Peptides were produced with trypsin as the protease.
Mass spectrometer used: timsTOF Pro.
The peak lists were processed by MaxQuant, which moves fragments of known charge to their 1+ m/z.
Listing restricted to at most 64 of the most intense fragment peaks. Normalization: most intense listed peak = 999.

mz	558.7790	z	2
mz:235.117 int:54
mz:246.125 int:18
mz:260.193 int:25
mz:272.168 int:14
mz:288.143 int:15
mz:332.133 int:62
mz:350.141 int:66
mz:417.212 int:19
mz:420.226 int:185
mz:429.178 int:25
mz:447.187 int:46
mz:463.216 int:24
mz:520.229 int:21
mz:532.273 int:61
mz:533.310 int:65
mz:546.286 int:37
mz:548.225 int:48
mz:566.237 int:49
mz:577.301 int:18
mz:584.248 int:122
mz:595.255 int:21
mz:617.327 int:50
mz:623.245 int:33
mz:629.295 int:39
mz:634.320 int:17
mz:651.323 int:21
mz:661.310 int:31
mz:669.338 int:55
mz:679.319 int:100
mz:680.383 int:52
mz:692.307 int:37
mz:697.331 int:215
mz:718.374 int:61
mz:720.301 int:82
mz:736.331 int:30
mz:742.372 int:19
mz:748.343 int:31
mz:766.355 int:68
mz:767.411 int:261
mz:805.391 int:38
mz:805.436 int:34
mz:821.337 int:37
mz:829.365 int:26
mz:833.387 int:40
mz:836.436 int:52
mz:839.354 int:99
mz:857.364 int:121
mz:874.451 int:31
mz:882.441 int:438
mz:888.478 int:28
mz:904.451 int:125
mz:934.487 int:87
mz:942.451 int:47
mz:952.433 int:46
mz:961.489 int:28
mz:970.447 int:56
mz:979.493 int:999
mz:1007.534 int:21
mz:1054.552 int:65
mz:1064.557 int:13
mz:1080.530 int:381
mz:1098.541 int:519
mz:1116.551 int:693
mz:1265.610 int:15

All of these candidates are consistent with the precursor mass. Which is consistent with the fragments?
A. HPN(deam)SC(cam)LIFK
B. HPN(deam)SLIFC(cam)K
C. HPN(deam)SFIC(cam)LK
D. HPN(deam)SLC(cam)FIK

C, i.e. HPN(deam)SFIC(cam)LK.

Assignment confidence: 0.99
Ion assignments: {"y2": 260.193, "y3": 420.226, "y4": 533.310, "y5": 680.383, "y6": 767.411, "y7": 882.441, "y8": 979.493, "b2": 235.117, "b3": 350.141, "b5": 584.248, "b6": 697.331, "b7": 857.364, "b7++": 429.178, "b8": 970.447, "y8-H2O": 961.489, "b3-H2O": 332.133, "b5-H2O": 566.237, "b6-H2O": 679.319, "b7-H2O": 839.354, "b8-H2O": 952.433, "a6": 669.338, "a7": 829.365, "a8": 942.451, "prec": 1116.551, "PN(deam)SF internal": 447.187, "N(deam)SFI internal": 463.216, "PN(deam)SFIC(cam) internal": 720.301}